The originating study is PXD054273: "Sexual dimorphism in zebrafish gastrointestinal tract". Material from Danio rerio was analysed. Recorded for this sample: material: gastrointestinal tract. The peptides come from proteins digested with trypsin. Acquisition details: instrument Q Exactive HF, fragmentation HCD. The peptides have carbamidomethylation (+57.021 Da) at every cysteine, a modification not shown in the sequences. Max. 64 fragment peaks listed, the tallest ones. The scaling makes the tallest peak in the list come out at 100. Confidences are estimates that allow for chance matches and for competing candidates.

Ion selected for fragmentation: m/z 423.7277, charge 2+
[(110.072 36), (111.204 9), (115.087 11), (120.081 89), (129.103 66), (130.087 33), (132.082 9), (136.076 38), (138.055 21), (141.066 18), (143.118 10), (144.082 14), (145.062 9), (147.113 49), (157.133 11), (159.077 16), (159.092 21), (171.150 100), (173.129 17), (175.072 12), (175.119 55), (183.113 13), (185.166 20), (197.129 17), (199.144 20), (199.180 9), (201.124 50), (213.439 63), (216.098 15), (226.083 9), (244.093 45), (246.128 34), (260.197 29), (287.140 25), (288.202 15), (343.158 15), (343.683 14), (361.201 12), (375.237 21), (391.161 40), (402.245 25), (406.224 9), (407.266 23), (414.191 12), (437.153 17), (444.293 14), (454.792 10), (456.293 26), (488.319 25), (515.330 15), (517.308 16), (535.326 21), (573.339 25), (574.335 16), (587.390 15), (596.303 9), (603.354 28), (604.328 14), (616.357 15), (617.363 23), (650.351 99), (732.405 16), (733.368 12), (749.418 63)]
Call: NEFPAIR (0.98)
Chemical formula: C38H59N11O11 | Precursor mass error: +1.5 ppm | Explained intensity: 19% | Bond coverage: 5 of 6 | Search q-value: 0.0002 | From protein: Uncharacterized protein col6a3 isoform X1 (col6a3, A0AC58GGD6) | Position in protein: 11823-11829 | Precursor neutral mass: 845.441 Da | Stretches of unproven order: P4-A5
Annotation: y1 175.12; y2 288.20; y4 456.29; y6 732.41; b2 244.09; b3 391.16; b2-H2O 226.08; a2 216.10; F immonium 120.08